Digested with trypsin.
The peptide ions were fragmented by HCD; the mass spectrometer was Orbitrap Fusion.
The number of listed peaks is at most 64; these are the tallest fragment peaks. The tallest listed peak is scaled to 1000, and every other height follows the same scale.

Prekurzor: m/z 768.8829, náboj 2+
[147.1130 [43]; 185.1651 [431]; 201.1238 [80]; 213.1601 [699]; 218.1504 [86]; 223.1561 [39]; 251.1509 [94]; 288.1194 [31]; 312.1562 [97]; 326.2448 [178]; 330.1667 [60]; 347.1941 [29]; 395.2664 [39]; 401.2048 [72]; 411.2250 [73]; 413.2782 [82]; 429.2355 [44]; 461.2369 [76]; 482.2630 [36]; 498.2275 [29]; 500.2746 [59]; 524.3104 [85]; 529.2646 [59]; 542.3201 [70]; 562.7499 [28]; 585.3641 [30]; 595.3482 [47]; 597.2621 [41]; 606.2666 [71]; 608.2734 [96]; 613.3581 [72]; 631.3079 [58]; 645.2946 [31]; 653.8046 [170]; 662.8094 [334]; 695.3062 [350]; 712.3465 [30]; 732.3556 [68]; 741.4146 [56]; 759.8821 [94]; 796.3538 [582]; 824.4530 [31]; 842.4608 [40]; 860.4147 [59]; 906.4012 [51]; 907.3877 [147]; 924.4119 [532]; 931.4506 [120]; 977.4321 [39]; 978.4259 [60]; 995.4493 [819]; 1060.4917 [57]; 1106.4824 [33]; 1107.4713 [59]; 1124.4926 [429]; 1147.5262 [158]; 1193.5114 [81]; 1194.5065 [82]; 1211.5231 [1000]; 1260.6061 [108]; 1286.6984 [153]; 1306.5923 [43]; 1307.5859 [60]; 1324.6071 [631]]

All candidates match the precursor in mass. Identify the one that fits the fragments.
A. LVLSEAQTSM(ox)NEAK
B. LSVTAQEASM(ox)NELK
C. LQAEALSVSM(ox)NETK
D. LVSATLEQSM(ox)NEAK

Option A.

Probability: 0.99
Peaks accounted for: 1211.5231 is y11, 995.4493 is y9, 213.1601 is b2, 1324.6071 is y12, 796.3538 is y7, 924.4119 is y8, 185.1651 is a2, 1124.4926 is y10, 695.3062 is y6, 662.8094 is y12++, 326.2448 is b3, 653.8046 is y12-H2O++, 1147.5262 is y11-CH4SO, 907.3877 is y8-NH3, 931.4506 is y9-CH4SO, 1260.6061 is y12-CH4SO, 608.2734 is y5, 759.8821 is prec-H2O++, 218.1504 is y2, 524.3104 is b5-H2O, 1194.5065 is y11-NH3, 413.2782 is b4, 1193.5114 is y11-H2O, 201.1238 is y2-NH3, 461.2369 is y4, 613.3581 is b6, 401.2048 is int(LSEA), 606.2666 is y11++, 542.3201 is b5, 732.3556 is y7-CH4SO, 978.4259 is y9-NH3, 1307.5859 is y12-NH3, 330.1667 is y3-NH3, 860.4147 is y8-CH4SO, 1107.4713 is y10-NH3, 631.3079 is y6-CH4SO, 1060.4917 is y10-CH4SO, 741.4146 is b7, 906.4012 is y8-H2O, 595.3482 is b6-H2O, 429.2355 is int(VLSE), 147.1130 is y1, 1306.5923 is y12-H2O, 597.2621 is y11-H2O++, 842.4608 is b8, 977.4321 is y9-H2O, 395.2664 is b4-H2O, 1106.4824 is y10-H2O, 824.4530 is b8-H2O, 288.1194 is int(SEA), 585.3641 is a6, 712.3465 is y13++, 347.1941 is y3, 498.2275 is y9++, 562.7499 is y10++